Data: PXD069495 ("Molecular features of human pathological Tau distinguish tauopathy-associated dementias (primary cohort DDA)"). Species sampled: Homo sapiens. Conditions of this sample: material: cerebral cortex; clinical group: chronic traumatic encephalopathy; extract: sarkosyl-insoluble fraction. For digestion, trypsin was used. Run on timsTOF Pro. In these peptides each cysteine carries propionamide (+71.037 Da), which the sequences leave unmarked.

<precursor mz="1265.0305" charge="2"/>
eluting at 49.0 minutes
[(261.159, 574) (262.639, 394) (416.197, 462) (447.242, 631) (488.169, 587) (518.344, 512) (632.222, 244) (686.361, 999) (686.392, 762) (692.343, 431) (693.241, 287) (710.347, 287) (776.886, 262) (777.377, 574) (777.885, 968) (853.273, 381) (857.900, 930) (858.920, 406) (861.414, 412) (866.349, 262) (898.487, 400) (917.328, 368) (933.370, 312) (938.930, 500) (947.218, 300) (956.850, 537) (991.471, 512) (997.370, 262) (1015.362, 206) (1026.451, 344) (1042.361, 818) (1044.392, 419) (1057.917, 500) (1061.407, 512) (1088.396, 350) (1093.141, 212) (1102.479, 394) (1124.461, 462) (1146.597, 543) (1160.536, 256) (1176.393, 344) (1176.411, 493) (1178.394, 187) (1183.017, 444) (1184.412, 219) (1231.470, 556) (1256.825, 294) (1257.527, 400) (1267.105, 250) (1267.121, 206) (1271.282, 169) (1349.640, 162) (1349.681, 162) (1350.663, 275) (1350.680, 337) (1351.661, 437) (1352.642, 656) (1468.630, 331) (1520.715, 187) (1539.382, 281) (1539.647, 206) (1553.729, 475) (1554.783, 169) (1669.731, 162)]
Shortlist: {"QCLEDSDAGASNEYDSSPAAWNK": 0.90}
Modified residues: only the fixed ones; Chemical formula: C104H153N29O43S; Monoisotopic mass: 2528.0398 Da; Mass error: +2.6 ppm; Share of listed intensity explained: 17%; Bonds covered: 7 of 22; From protein: ATP-dependent DNA helicase Q1 (RECQL, P46063); Residues: 48-70; Organism: Homo sapiens; Measured neutral mass: 2528.046 Da
Peak labels:
ion	m/z
y2	261.159
b3	416.197
y3	447.242
y6	686.361
b8	933.370
b10-NH3	1044.392
b10	1061.407
y13	1468.630
y14	1539.647